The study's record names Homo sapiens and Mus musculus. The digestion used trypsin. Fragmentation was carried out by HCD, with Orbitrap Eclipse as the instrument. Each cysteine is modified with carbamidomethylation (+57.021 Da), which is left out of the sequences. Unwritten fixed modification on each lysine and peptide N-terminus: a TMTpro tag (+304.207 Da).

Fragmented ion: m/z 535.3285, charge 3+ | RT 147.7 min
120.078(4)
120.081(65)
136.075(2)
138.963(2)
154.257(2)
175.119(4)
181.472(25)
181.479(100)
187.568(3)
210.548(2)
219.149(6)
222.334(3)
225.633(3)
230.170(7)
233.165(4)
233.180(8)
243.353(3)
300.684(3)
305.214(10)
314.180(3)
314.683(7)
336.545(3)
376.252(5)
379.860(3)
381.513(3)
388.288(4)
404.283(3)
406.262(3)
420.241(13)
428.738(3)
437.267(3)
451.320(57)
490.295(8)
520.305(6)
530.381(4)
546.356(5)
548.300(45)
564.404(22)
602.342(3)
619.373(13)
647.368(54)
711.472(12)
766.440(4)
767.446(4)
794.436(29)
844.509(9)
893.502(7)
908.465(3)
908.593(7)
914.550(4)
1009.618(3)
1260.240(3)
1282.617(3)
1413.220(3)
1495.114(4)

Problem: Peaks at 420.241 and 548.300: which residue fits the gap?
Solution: A gap of 128.059 fits glutamine (Q), residue mass 128.059.

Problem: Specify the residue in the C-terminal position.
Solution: K = lysine.

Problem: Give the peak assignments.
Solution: 451.320 [y1 +K], 564.404 [y2 +L], 711.472 [y3 +F], 420.241 [b1 +D], 548.300 [b2 +Q], 647.368 [b3 +V], 794.436 [b4 +F], 893.502 [b5 +V], 520.305 [a2], 619.373 [a3], 766.440 [a4], 120.081 [imm(F)], 305.214 [intact tag]

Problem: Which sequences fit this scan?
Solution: DQVFVFLK
Reliability: near certain, 99%

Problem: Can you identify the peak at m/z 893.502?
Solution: m/z 893.502: b5, the first 5 residues (DQVFV), charge 1+.

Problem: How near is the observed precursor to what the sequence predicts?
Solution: Since the calculated m/z is 535.3283, the error works out to +0.4 ppm.

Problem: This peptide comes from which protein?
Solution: General transcription factor 3C polypeptide 1 (Gtf3c1, Q8K284, Mus musculus), residues 986 to 993.

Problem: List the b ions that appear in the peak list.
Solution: b1, b2, b3, b4 and b5.